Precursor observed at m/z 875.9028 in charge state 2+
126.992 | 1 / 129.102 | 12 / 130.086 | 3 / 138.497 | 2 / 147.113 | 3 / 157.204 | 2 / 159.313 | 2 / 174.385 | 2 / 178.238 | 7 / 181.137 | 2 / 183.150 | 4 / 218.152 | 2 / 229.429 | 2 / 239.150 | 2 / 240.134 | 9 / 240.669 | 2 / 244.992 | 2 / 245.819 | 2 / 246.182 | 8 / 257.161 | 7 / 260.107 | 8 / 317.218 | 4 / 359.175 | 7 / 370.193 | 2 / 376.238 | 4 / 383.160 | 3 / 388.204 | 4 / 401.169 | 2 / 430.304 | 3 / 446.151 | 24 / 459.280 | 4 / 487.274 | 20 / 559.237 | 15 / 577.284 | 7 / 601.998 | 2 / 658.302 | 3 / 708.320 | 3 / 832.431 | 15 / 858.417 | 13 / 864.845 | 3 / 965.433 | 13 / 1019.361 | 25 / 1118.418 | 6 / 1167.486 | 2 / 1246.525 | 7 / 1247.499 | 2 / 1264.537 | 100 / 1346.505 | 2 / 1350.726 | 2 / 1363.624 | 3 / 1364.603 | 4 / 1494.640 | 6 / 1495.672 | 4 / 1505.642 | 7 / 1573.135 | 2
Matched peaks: 147.11: y1; 246.18: y2; 577.28: y5; 708.32: y6; 965.43: y9; 1167.49: y11; 1264.54: y12; 1363.62: y13; 1494.64: y14; 257.16: b2; 388.20: b3; 487.27: b4; 1505.64: b14; 129.10: y1-H2O; 130.09: y1-NH3; 1246.53: y12-H2O; 1247.50: y12-NH3; 239.15: b2-H2O; 240.13: b2-NH3; 370.19: b3-H2O; 260.11: int(QM); 359.18: int(QMV)
Suggested sequence: KQMVPSDGAEMSEDVK (0.99)
Monoisotopic mass: 1749.7913 Da | Error: -0.2 ppm | From protein: peptidylprolyl isomerase (LOC113506142, A0A7E5WX97) | Location: 131-146

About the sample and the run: The study covers Spodoptera frugiperda and Trichoplusia ni. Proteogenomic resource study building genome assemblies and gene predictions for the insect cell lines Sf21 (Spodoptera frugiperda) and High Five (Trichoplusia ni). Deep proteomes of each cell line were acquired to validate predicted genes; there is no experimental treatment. The sample: strain: High Five; material: cells; extract: tryptic peptides, high pH reversed-phase prefractionated; method: MaxQuant Andromeda peak list, HCD FTMS. Protease: trypsin. These are deconvoluted peaks, so an ion of higher charge, the precursor included, can appear at its 1+ m/z.